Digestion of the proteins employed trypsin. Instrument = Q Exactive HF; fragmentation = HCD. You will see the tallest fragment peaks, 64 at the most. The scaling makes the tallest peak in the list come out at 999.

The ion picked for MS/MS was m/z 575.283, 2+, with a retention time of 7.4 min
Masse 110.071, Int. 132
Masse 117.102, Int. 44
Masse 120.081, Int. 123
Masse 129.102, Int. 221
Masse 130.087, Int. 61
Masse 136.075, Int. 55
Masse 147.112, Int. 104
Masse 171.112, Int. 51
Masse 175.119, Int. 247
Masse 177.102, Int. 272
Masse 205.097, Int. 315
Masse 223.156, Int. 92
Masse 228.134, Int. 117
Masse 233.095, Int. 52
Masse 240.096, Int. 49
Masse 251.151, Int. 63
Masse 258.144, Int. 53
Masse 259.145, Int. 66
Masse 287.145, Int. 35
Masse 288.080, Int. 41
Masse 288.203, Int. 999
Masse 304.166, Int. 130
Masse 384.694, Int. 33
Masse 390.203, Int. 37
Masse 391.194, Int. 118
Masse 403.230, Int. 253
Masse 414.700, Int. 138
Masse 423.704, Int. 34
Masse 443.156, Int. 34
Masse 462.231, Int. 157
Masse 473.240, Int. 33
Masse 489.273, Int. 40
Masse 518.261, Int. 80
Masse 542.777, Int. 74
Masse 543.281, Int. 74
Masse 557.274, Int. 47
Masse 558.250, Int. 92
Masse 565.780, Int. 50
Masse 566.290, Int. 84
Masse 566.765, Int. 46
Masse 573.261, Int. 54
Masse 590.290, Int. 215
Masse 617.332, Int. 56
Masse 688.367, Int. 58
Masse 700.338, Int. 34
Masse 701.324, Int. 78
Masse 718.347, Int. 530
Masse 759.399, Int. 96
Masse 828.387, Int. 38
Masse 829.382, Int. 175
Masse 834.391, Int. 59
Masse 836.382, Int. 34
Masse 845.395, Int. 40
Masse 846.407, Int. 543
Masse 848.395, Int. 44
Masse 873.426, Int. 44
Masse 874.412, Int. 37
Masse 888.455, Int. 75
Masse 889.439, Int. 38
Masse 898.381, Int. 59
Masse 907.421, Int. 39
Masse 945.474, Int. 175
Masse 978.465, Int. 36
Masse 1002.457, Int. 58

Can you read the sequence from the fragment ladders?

With a charge of 2+, the precursor at m/z 575.283 amounts to 1148.551 Da as a neutral molecule.

Starting from water plus a proton (19.018), the y series reads from the C-terminus:
y1 175.119: +156.101 = R
y3 391.194: +216.075 = perhaps D + T, or E + S (order unknown)
y4 462.231: +71.037 = A
y5 590.290: +128.059 = Q
y6 718.347: +128.057 = Q
y8 945.474: +227.127 = perhaps A + R, or L/I + N, or Q + V (order unknown)
MH+ - last y ion: 204.08 = perhaps F + G (order unknown)

The b series goes from the N-terminus, and its starting value is a proton (1.007):
b2 205.097: +204.090 = perhaps F + G (order unknown)
b3 304.166: +99.069 = V
b 846.407: +542.241 = an open gap
Last b ion to whole peptide (MH+, less water): 285.14 = perhaps E + R, or V + W (order unknown)

The complement of y 718.347 lies 128.05 from b 304.166: Q
The complement of y 391.194 lies 87.04 from b 846.407: S
The complement of y 175.119 lies 129.04 from b 846.407: E

That gives [204.090]VQQQASER; these steps do not settle the rest.

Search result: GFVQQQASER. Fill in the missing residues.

- GF: calculated 204.090, observed 204.090
The whole peptide comes to 1148.557 Da, against 1148.551 measured.

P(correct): 90%
Peak labels:
* 120.081 = F immonium
* 175.119 = y1
* 177.102 = a2
* 205.097 = b2
* 228.134 = internal VQ
* 304.166 = b3
* 391.194 = y3
* 414.700 = y7-H2O^2
* 423.704 = y7^2
* 462.231 = y4
* 473.240 = y8^2
* 573.261 = y5-NH3
* 590.290 = y5
* 700.338 = y6-H2O
* 701.324 = y6-NH3
* 718.347 = y6
* 829.382 = b8-NH3
* 846.407 = b8
* 945.474 = y8